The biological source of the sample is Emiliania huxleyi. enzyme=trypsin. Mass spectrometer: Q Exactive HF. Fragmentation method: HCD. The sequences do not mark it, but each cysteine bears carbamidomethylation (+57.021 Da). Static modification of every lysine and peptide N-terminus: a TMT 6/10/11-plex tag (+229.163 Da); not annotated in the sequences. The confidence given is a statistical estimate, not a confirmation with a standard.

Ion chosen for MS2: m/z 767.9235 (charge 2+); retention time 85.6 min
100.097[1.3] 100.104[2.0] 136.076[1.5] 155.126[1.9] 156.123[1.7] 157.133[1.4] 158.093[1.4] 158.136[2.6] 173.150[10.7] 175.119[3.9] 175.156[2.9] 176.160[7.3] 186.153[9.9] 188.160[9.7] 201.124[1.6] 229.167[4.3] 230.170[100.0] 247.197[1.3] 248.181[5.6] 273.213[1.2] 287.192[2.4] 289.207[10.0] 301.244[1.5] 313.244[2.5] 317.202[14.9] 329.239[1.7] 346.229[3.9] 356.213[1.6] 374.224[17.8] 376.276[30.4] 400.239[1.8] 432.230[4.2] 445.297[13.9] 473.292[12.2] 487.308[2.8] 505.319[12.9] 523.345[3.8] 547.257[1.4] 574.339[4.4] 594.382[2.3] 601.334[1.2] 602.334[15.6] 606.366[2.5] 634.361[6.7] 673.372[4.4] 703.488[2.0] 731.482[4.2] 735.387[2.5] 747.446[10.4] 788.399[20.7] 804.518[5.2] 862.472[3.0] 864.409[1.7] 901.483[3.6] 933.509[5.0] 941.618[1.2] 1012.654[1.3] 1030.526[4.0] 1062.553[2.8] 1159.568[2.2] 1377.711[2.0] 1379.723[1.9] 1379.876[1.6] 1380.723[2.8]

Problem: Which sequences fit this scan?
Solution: SGVEADIEEK
Estimated confidence: 99%

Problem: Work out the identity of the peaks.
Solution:
376.28	y1
505.32	y2
634.36	y3
747.45	y4
862.47	y5
933.51	y6
1062.55	y7
317.20	b1
374.22	b2
473.29	b3
602.33	b4
673.37	b5
788.40	b6
901.48	b7
1030.53	b8
1159.57	b9
487.31	y2-H2O
356.21	b2-H2O
289.21	a1
346.23	a2
445.30	a3
574.34	a4
230.17	whole tag